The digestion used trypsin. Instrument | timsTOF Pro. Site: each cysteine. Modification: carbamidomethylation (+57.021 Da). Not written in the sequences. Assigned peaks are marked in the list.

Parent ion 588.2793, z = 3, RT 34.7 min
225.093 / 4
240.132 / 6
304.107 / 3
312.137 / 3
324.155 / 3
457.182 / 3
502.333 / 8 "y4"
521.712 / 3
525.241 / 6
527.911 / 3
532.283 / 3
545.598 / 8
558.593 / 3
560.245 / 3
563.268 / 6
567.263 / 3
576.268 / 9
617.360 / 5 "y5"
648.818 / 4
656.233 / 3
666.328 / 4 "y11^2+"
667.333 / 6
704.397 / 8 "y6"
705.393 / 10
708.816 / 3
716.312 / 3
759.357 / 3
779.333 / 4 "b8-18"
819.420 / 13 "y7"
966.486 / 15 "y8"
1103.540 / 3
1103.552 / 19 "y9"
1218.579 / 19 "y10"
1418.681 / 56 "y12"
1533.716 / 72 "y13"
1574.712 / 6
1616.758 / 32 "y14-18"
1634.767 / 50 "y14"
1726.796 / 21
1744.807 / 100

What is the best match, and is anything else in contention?
* GATDSIDHFDSDLTIR | 0.99

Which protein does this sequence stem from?
Type III pantothenate kinase (coaX, Q9A6Z1), residues 232 to 247.

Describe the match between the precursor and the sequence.
The m/z should be 588.2796 in theory, so the error is -0.5 ppm.